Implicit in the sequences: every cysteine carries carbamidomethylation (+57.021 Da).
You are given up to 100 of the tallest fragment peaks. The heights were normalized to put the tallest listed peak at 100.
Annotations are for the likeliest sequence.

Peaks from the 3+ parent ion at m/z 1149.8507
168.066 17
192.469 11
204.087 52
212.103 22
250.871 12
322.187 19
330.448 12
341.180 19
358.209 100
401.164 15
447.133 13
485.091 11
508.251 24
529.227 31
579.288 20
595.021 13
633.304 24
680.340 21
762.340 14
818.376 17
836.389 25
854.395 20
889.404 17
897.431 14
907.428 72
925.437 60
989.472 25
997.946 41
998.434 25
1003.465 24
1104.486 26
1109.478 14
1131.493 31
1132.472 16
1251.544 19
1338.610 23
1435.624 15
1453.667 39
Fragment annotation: 212.103 internal PN, 322.187 b3+, 341.180 y3-NH3+, 358.209 y3+, 401.164 internal PSDT, 508.251 b5+, 529.227 internal PSDTQ, 579.288 b6+, 633.304 y6+, 680.340 b7+, 762.340 y7+, 836.389 b9-H2O+, 854.395 b9+, 907.428 b10-H2O+, 925.437 b10+, 989.472 y9+, 997.946 y19++, 1104.486 y10+, 1251.544 y11+, 1338.610 y12+, 1435.624 b15-H2O+, 1453.667 b15+
Match: ALHGEATSSAPSDTQPGGTNTESFDNLESGMPNK
Assignment confidence: fairly high
Alternative assignments: none found
Mods: none; Chemical formula: C141H219N41O58S; Calculated mass: 3446.5168 Da; Protein: Double-stranded RNA-specific adenosine deaminase (ADAR, A0A6J2EBX4); Protein positions: 625-658; Neutral mass: 3446.530 Da; Residues the ladder does not order: A1-H3, G4-E5, P11-Q15, P16-E22, N26-L27, S29-M31, P32-K34

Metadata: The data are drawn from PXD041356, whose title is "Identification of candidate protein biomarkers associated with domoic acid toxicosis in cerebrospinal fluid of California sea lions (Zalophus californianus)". Species: Zalophus californianus. Sample details: material: cerebrospinal fluid; setting: stranded animals in rehabilitation, collected post-mortem. The enzyme used for digestion was trypsin. The instrument used was Orbitrap Fusion Lumos.